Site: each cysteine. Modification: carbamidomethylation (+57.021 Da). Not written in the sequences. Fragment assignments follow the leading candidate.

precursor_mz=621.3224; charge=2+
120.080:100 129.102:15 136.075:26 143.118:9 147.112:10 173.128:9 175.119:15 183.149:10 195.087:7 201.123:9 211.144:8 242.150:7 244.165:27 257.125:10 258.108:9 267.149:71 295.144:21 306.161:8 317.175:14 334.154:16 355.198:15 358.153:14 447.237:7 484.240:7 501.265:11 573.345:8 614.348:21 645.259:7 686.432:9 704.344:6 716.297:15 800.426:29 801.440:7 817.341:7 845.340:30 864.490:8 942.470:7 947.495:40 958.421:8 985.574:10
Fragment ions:
- 147.112: y1 +K
- 244.165: y2 +P
- 501.265: y4 +QE
- 614.348: y5 +L
- 800.426: y6 +W
- 947.495: y7 +F
- 295.144: b2 +FF
- 129.102: y1-H2O
- 355.198: y3-H2O
- 484.240: y4-NH3
- 267.149: a2
- 242.150: int. LQ
- 258.108: int. QE
- 306.161: int. FW-CO
- 334.154: int. FW
- 447.237: int. FWL
- 120.080: Imm-F
Proposed sequence: FFFWLQEPK
Probability: 0.99
Formula: C65H84N12O13; Calculated mass: 1240.6281 Da; Precursor error: +1.7 ppm; Bonds covered: 6 of 8; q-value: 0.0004; Source protein: Proteasomal ubiquitin receptor ADRM1 homolog (g.19655, A0A1B6GQQ6); Position in protein: 102-110; Residues whose order the peaks leave open: Q6-E7

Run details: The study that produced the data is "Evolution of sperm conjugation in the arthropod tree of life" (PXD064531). Recorded for this sample: organism: Cuerna striata; material: spermatostyles (pooled from several males); extract: SDS-PAGE gel slice, in-gel tryptic digest; fraction: gel slice 4. The digestion used trypsin. Instrument used: Orbitrap Fusion Lumos.